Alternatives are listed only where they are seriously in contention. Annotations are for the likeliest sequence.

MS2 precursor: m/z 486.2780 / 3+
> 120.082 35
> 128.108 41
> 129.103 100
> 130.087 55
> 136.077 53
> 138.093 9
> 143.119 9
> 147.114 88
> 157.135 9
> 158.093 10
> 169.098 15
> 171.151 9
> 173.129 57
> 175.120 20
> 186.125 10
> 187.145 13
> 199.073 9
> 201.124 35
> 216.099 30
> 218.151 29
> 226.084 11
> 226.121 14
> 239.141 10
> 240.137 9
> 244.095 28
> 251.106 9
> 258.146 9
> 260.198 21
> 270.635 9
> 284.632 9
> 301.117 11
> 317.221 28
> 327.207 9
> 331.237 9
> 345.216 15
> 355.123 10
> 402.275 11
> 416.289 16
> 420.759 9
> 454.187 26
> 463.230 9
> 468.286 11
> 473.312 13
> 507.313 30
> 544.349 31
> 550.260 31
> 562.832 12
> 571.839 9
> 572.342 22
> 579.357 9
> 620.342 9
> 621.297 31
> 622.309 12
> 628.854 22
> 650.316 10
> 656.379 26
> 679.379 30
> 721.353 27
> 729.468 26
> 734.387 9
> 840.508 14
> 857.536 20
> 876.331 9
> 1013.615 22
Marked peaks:
147.114 → y1
260.198 → y2
331.237 → y3
402.275 → y4
473.312 → y5
544.349 → y6
729.468 → y7
857.536 → y8
1013.615 → y10
507.313 → y10(2+)
571.839 → y11(2+)
628.854 → y12(2+)
679.379 → y13(2+)
201.124 → b2
129.103 → y1-H2O
130.087 → y1-NH3
840.508 → y8-NH3
420.759 → y8-NH3(2+)
562.832 → y11-H2O(2+)
620.342 → y12-NH3(2+)
173.129 → a2
301.117 → int NEG
327.207 → int AAAL
Plausible peptides:
#1 VTNEGVQK(+57.02)AAAALK, probable
Mods: carbamidomethylation on K8
Intensity explained: 48%
Precursor neutral mass: 1455.812 Da

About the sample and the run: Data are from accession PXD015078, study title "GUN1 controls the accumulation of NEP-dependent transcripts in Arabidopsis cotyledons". The sample was sourced from Arabidopsis thaliana. Experimental condition: strain: Col-0; genotype: wild type; material: seedlings (cotyledons); treatment: lincomycin; time: 6 days after sowing; extract: soluble protein fraction. Peptides were produced with trypsin as the protease. The data come from Q Exactive.